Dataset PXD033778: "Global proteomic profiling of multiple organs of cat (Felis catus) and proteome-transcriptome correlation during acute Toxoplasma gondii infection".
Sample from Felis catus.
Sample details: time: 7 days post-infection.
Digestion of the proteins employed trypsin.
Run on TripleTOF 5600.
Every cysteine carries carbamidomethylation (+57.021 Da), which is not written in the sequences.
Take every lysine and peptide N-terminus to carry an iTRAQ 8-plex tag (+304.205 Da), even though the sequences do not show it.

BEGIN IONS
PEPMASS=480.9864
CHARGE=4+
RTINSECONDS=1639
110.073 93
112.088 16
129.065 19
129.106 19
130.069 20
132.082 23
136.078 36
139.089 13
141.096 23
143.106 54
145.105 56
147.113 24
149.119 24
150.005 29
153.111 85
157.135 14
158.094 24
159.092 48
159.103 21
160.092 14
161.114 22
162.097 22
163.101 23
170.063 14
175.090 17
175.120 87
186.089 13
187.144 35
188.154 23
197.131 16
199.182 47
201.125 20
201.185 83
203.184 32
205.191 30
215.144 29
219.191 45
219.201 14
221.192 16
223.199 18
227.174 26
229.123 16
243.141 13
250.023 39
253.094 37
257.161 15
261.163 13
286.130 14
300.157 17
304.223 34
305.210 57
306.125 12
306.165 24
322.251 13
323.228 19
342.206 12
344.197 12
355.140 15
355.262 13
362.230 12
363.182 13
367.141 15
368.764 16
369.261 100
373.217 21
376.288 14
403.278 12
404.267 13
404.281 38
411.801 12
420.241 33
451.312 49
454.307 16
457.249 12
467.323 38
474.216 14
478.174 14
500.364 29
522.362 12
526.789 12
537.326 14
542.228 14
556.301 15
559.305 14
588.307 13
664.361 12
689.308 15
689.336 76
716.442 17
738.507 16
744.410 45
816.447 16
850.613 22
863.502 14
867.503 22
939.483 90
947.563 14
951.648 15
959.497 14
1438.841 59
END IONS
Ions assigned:
m/z 110.073: immonium H
m/z 112.088: immonium R-NH3
m/z 158.094: y(1)-NH3+
m/z 159.092: immonium W
m/z 175.120: y(1)+
m/z 306.165: y(2)+
m/z 363.182: y(3)+
m/z 376.288: a(1)+
m/z 404.281: b(1)+
m/z 474.216: y(4)-NH3+
m/z 689.336: y(6)+
Peptide call: VFWENHDPTQGMR
Posterior probability: 0.90
Modifications: only the fixed ones | Bond coverage: 5 of 12 | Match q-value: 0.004 | From protein: peptide-methionine (S)-S-oxide reductase (MSRA, A0ABI7ZIB7) | Order not shown by the fragments: F2-D7, P8-Q10